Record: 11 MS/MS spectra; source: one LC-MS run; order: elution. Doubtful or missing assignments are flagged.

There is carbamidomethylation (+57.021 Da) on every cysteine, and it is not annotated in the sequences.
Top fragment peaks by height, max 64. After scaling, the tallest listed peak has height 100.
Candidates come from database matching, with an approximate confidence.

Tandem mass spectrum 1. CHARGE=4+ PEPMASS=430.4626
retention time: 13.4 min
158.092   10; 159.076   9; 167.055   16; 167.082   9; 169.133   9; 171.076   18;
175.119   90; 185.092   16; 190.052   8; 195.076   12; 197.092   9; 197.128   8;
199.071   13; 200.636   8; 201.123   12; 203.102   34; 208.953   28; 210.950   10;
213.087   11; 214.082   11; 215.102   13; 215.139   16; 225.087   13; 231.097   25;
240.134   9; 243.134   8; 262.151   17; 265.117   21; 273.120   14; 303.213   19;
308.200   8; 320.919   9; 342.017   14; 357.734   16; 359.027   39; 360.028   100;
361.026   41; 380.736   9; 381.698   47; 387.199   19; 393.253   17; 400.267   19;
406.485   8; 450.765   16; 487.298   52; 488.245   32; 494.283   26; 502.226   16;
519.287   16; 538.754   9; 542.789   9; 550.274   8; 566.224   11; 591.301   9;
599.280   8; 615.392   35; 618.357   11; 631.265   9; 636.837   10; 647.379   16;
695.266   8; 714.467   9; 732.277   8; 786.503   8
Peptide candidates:
#1 TEESGNNSDAVKSPKR (almost certain, 99%)
Precursor error: -1.1 ppm; Matched intensity: 36%; Precursor neutral mass: 1717.821 Da
Peak labels: y1 at 175.119, y2 at 303.213, y3 at 400.267, y3²⁺ at 200.636, y4 at 487.298, y5 at 615.392, y5²⁺ at 308.200, y6 at 714.467, y6²⁺ at 357.734, y7²⁺ at 393.253, y8²⁺ at 450.765, y9²⁺ at 494.283, y12²⁺ at 636.837, b2 at 231.097, b7 at 732.277, y1-NH3 at 158.092, y10-NH3²⁺ at 542.789, b2-H2O at 213.087, a2 at 203.102

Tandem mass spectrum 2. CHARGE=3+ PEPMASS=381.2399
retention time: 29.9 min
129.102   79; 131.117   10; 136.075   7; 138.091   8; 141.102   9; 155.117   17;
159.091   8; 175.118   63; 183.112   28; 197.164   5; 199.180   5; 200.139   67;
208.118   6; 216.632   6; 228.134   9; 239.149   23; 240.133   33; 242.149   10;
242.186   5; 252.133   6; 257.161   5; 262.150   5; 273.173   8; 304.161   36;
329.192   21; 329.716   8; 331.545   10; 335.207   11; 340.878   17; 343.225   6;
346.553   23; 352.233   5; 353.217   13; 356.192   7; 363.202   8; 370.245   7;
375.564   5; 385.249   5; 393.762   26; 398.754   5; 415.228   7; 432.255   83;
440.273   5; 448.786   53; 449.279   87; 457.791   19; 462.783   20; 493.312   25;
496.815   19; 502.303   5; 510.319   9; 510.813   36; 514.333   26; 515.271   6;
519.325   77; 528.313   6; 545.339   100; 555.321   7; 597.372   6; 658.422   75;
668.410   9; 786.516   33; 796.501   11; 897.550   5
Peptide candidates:
#1 NLQKIIKER (almost certain, 99%)
Precursor error: -0.0 ppm; Matched intensity: 57%; Precursor neutral mass: 1140.698 Da
Peak labels: y1 at 175.118, y2 at 304.161, y3 at 432.255, y3²⁺ at 216.632, y4 at 545.339, y4²⁺ at 273.173, y5 at 658.422, y5²⁺ at 329.716, y6 at 786.516, y6²⁺ at 393.762, y7²⁺ at 457.791, y8²⁺ at 514.333, y8³⁺ at 343.225, b2 at 228.134, b3 at 356.192, b5 at 597.372, y3-NH3 at 415.228, y3-NH3²⁺ at 208.118, y4-NH3 at 528.313, y6-NH3²⁺ at 385.249, y7-NH3 at 897.550, y7-H2O²⁺ at 448.786, y7-NH3²⁺ at 449.279, a2 at 200.139, prec-NH3³⁺ at 375.564, internal-LQ at 242.149, internal-KI at 242.186, internal-QK at 257.161, internal-LQK at 370.245

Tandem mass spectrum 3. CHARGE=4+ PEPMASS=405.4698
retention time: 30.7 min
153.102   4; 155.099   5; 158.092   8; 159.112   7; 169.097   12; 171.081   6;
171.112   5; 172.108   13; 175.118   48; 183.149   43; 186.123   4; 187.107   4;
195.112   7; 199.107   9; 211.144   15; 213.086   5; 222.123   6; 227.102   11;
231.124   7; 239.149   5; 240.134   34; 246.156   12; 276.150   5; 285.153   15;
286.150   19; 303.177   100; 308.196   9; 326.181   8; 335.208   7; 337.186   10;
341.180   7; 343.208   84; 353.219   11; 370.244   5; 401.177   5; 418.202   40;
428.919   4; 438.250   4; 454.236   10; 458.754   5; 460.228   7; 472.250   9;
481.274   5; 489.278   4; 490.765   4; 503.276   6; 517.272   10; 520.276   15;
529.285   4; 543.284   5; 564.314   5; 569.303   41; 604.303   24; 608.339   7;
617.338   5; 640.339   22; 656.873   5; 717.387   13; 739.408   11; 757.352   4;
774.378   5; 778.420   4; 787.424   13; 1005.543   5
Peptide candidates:
#1 QKLQM(+15.99)EKLSVDQR (almost certain, 99%)
Precursor error: -0.5 ppm; Matched intensity: 40%; Precursor neutral mass: 1617.850 Da
Peak labels: y1 at 175.118, y2 at 303.177, y3 at 418.202, y4 at 517.272, y5 at 604.303, y6 at 717.387, b3 at 370.244, b6 at 774.378, y1-NH3 at 158.092, y2-NH3 at 286.150, y3-NH3 at 401.177, b2-H2O at 239.149, b2-NH3 at 240.134, b3-NH3 at 353.219, b4-NH3 at 481.274, b6-NH3 at 757.352, b9-NH3²⁺ at 543.284

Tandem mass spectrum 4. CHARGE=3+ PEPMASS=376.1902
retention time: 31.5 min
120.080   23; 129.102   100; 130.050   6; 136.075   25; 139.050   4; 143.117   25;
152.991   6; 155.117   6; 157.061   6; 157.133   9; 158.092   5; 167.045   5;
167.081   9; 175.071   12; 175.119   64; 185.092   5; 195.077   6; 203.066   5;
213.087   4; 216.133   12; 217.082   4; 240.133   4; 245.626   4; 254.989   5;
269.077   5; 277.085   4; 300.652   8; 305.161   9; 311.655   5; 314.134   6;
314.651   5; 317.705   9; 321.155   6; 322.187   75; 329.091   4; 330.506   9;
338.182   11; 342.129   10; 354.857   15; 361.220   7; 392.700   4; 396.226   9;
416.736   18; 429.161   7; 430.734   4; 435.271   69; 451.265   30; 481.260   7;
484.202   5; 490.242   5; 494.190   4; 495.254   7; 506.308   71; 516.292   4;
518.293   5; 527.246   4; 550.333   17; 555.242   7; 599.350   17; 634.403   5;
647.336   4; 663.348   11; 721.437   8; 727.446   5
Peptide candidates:
#1 M(+15.99)EESKALFR (almost certain, 99%)
Precursor error: -0.1 ppm; Matched intensity: 49%; Precursor neutral mass: 1125.549 Da
Peak labels: y1 at 175.119, y2 at 322.187, y3 at 435.271, y4 at 506.308, y5 at 634.403, y5²⁺ at 317.705, y6 at 721.437, y6²⁺ at 361.220, b2 at 277.085, y1-NH3 at 158.092, y2-NH3 at 305.161, y7-H2O²⁺ at 416.736, y8-H2O²⁺ at 481.260, b2-CH4SO at 213.087, b3-CH4SO at 342.129, b4-CH4SO at 429.161, prec-CH4SO³⁺ at 354.857, internal-SK at 216.133, internal-ES at 217.082, F immonium at 120.080

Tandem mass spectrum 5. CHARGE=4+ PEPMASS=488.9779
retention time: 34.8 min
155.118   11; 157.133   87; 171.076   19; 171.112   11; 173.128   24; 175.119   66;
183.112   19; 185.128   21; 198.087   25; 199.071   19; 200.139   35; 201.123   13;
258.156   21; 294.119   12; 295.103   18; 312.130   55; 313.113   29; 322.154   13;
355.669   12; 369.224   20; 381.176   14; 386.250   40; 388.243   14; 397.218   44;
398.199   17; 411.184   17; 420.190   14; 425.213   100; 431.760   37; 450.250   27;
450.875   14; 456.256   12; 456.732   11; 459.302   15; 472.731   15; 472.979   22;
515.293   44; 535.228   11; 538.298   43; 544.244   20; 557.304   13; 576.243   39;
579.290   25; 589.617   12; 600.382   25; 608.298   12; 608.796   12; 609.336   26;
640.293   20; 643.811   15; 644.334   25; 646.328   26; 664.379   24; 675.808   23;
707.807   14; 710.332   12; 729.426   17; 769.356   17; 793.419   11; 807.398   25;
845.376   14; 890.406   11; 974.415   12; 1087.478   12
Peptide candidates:
#1 (-17.03)-QSNILAKM(+15.99)NDEMEKM(+15.99)R (almost certain, 99%)
Precursor error: +1.2 ppm; Matched intensity: 31%; Precursor neutral mass: 1951.882 Da
Peak labels: y1 at 175.119, y2 at 322.154, y3 at 450.250, y4 at 579.290, y5 at 710.332, y5²⁺ at 355.669, y6²⁺ at 420.190, y11²⁺ at 707.807, b2 at 199.071, b3 at 313.113, y2-CH4SO at 258.156, y3-CH4SO at 386.250, y4-CH4SO at 515.293, y5-CH4SO at 646.328, y6-H2O²⁺ at 411.184, y7-CH4SO at 890.406, y11-CH4SO²⁺ at 675.808, b3-H2O at 295.103, a2 at 171.076, prec-CH4SO⁴⁺ at 472.979

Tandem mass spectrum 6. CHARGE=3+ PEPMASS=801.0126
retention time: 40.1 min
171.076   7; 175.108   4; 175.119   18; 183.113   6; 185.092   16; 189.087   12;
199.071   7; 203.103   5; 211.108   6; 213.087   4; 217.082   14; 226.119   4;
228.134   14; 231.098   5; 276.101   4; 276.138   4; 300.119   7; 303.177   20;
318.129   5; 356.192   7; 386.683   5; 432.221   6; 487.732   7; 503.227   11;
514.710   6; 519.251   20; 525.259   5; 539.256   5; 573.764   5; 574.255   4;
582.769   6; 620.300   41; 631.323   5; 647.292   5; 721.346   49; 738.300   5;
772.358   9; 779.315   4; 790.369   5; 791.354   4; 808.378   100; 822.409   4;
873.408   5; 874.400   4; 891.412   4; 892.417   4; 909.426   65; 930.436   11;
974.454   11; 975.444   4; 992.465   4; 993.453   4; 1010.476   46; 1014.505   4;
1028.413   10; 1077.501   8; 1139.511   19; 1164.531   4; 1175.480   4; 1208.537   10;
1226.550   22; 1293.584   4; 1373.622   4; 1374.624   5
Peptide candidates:
#1 LNQM(+15.99)KS(+79.97)TEFSETTSTTSEQR (more likely than not, 75%)
#2 LNQM(+15.99)KST(+79.97)EFSETTSTTSEQR (less likely, 25%)
Positional isomers that this scan does not fully resolve.
Precursor neutral mass: 2400.016 Da
Peak labels under the best match: y1 at 175.119, y2 at 303.177, y3 at 432.221, y4 at 519.251, y5 at 620.300, y6 at 721.346, y7 at 808.378, y8 at 909.426, y9 at 1010.476, y10 at 1139.511, y11 at 1226.550, y12 at 1373.622, b2 at 228.134, b3 at 356.192, b4 at 503.227, b5 at 631.323, b8 at 1028.413, b8²⁺ at 514.710, b9 at 1175.480, y7-H2O at 790.369, y7-NH3 at 791.354, y8-H2O at 891.412, y9-H2O at 992.465, y9-NH3 at 993.453, y11-H2O at 1208.537, b2-NH3 at 211.108, b8-H3PO4 at 930.436, b9-H3PO4 at 1077.501, b9-H3PO4²⁺ at 539.256, b10-H3PO4 at 1164.531, b10-H3PO4²⁺ at 582.769, b11-H3PO4 at 1293.584, b11-H3PO4²⁺ at 647.292, internal-TS-H2O at 171.076, internal-TT-CO at 175.108, internal-TT-H2O at 185.092, internal-TS at 189.087, internal-SE-H2O at 199.071, internal-TT at 203.103, internal-TE-H2O at 213.087, internal-SE at 217.082, internal-TE at 231.098, internal-QM(+15.99) at 276.101, internal-M(+15.99)K at 276.138, internal-SET-H2O at 300.119, internal-SET at 318.129, y8-H2O+i at 892.417, y12+i at 1374.624

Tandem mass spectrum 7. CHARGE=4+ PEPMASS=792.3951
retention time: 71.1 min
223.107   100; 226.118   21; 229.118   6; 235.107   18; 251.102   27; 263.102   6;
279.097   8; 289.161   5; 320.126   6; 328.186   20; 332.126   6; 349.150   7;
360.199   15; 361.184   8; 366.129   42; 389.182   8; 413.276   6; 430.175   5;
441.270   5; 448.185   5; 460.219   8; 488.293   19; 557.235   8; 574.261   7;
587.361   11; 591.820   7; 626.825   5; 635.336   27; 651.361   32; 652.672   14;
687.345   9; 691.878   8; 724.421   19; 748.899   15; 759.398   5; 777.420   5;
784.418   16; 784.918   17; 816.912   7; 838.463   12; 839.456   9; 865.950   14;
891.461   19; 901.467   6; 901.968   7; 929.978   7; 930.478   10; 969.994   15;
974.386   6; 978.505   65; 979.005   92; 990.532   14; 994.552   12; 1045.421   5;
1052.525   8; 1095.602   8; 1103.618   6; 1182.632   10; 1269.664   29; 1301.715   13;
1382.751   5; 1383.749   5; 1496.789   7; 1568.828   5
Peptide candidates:
#1 LVDIICEKM(+15.99)SESLDTDPTLVNSQTKGTR (highly likely, 90%)
Precursor error: -0.6 ppm; Matched intensity: 14%; Precursor neutral mass: 3165.551 Da
Peak labels: y7 at 777.420, y8 at 891.461, y9 at 990.532, y10 at 1103.618, y12 at 1301.715, y12²⁺ at 651.361, y14²⁺ at 759.398, y15²⁺ at 816.912, b3 at 328.186, b4 at 441.270, a4 at 413.276

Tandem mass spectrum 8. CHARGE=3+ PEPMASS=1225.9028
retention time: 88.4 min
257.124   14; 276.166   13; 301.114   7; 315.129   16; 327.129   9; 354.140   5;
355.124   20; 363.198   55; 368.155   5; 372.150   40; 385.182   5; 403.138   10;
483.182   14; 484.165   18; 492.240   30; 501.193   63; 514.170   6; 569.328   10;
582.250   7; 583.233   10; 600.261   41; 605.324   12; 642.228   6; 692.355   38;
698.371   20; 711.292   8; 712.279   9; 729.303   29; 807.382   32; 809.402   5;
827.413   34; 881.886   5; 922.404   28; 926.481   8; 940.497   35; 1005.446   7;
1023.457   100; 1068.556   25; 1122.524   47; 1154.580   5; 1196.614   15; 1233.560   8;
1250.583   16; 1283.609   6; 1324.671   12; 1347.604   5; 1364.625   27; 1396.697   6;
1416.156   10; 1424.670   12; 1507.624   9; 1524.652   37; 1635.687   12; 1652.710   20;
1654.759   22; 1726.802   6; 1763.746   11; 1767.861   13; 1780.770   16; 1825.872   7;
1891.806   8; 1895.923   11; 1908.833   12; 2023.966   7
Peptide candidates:
#1 (+42.01)-SANGEVEVPKTELEEIQQQCNQVTDDSLESTR (almost certain, 99%)
Precursor error: +0.3 ppm; Matched intensity: 83%; Precursor neutral mass: 3674.687 Da
Peak labels: y2 at 276.166, y3 at 363.198, y4 at 492.240, y5 at 605.324, y6 at 692.355, y7 at 807.382, y8 at 922.404, y9 at 1023.457, y10 at 1122.524, y11 at 1250.583, y12 at 1364.625, y13 at 1524.652, y14 at 1652.710, y15 at 1780.770, y16 at 1908.833, y24²⁺ at 1424.670, b3 at 315.129, b4 at 372.150, b5 at 501.193, b6 at 600.261, b7 at 729.303, b12 at 1283.609, b13 at 1396.697, b16 at 1767.861, b17 at 1895.923, b18 at 2023.966, y9-H2O at 1005.446, y11-NH3 at 1233.560, y12-NH3 at 1347.604, y13-NH3 at 1507.624, y14-NH3 at 1635.687, y15-NH3 at 1763.746, y15-H2O²⁺ at 881.886, y16-NH3 at 1891.806, y24-NH3²⁺ at 1416.156, b4-H2O at 354.140, b4-NH3 at 355.124, b5-H2O at 483.182, b5-NH3 at 484.165, b6-H2O at 582.250, b6-NH3 at 583.233, b7-H2O at 711.292, b7-NH3 at 712.279, internal-QQ at 257.124, internal-NGE at 301.114, internal-QQQ at 385.182, internal-QCN at 403.138, internal-PKTEL at 569.328, internal-PKTELE at 698.371

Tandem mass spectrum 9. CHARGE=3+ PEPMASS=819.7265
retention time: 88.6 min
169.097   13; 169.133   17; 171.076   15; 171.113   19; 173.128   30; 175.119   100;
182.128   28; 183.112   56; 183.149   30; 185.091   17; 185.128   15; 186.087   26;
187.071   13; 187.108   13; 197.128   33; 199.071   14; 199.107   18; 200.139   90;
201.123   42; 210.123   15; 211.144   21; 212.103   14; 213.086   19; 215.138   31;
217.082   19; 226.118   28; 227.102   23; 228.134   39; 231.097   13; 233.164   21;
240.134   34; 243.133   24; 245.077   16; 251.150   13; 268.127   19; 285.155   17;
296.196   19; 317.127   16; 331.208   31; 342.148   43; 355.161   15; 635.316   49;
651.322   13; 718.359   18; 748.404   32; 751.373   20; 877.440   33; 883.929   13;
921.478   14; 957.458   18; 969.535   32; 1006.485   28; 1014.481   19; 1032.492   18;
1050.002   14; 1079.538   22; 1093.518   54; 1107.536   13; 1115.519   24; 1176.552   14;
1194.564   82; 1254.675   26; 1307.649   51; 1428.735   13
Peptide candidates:
#1 QVMANFSDEKLTSEEISEMIR (almost certain, 99%)
Precursor error: +0.5 ppm; Matched intensity: 60%; Precursor neutral mass: 2456.158 Da
Peak labels: y1 at 175.119, y3²⁺ at 210.123, y5 at 635.316, y6 at 748.404, y7 at 877.440, y8 at 1006.485, y9 at 1093.518, y10 at 1194.564, y11 at 1307.649, y15²⁺ at 883.929, y16²⁺ at 957.458, y17²⁺ at 1014.481, y18²⁺ at 1050.002, y19²⁺ at 1115.519, b2 at 228.134, y10-H2O at 1176.552, b3-NH3 at 342.148, a2 at 200.139, internal-IS-CO at 173.128, internal-IS-H2O at 183.112, internal-AN at 186.087, internal-LT-H2O at 197.128, internal-SE-H2O at 199.071, internal-IS at 201.123, internal-LT at 215.138, internal-SE at 217.082, internal-EI at 243.133, internal-DE at 245.077, internal-MAN at 317.127

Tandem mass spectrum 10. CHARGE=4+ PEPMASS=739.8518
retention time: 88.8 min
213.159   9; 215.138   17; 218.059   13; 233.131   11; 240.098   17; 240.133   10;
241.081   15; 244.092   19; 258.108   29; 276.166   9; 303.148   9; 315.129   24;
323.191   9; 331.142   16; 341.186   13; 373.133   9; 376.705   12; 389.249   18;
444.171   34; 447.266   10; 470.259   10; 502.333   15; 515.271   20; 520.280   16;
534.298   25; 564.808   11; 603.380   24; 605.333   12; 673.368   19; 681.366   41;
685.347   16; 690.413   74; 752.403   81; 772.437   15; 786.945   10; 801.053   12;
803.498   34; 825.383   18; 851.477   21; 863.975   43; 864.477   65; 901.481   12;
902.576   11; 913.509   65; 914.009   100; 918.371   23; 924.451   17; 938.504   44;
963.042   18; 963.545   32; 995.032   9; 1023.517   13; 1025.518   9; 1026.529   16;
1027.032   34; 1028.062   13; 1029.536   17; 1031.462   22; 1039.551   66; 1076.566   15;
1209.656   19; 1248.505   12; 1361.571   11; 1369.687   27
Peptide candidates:
#1 ADQEIGMYSHDNIICGITSVAFSKSGR (highly likely, 90%)
Precursor error: -2.5 ppm; Matched intensity: 33%; Precursor neutral mass: 2955.378 Da
Peak labels: y4 at 447.266, y5 at 534.298, y6 at 681.366, y6²⁺ at 341.186, y7 at 752.403, y7²⁺ at 376.705, y8 at 851.477, y9 at 938.504, y10 at 1039.551, y10²⁺ at 520.280, y12 at 1209.656, y12²⁺ at 605.333, y13 at 1369.687, y13²⁺ at 685.347, b3 at 315.129, b4 at 444.171, internal-ICG at 331.142, internal-DQE at 373.133
Apparently also in the isolation window: VGM(+15.99)KQIVEQVVGARPNEAEVLSTILTR/4 at m/z 739.16, with y2 at 276.166, y3 at 389.249, y4 at 502.333, y5 at 603.380, b6 at 673.368, y6 at 690.413, b7 at 772.437, y7 at 803.498, b8 at 901.481, b9 at 1029.536

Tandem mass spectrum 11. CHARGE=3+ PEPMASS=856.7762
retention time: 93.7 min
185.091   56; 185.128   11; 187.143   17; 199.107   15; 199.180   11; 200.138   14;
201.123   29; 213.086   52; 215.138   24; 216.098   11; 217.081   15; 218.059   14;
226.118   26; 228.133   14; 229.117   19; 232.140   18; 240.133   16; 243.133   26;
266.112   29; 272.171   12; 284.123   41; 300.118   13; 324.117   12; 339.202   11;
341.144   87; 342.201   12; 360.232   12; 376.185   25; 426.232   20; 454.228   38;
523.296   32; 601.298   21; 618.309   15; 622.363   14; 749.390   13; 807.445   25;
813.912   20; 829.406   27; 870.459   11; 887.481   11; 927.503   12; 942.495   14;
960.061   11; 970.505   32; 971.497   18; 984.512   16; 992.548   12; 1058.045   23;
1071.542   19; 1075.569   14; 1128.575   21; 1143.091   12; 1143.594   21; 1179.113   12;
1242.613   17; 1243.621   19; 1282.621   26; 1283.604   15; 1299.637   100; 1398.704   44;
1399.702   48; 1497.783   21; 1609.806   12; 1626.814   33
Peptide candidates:
#1 DPAGIFELVEVVGNGTYGQVYKGR (highly likely, 95%)
Precursor error: +1.9 ppm; Matched intensity: 76%; Precursor neutral mass: 2567.307 Da
Peak labels: y2 at 232.140, y3 at 360.232, y4 at 523.296, y5 at 622.363, y7 at 807.445, y8 at 970.505, y10 at 1128.575, y11 at 1242.613, y12 at 1299.637, y13 at 1398.704, y14²⁺ at 749.390, y15 at 1626.814, y15²⁺ at 813.912, y18²⁺ at 984.512, y19²⁺ at 1058.045, y21²⁺ at 1143.091, b2 at 213.086, b3 at 284.123, b4 at 341.144, b5 at 454.228, b6 at 601.298, b9 at 942.495, b10 at 1071.542, y12-NH3 at 1282.621, y15-NH3 at 1609.806, b3-H2O at 266.112, a2 at 185.091, a5 at 426.232, internal-QV-CO at 200.138, internal-VE-CO at 201.123, internal-EL-CO at 215.138, internal-PAG at 226.118, internal-QV at 228.133, internal-VE at 229.117, internal-EL at 243.133, internal-PAGI at 339.202, internal-ELV at 342.201, y21²⁺+i at 1143.594, y11+i at 1243.621, y13+i at 1399.702

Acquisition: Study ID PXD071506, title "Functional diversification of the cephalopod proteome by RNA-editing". Species listed for the study: Homo sapiens and Doryteuthis pealeii. The digestion used trypsin. Instrument: Orbitrap Exploris 480 (fragmentation by HCD).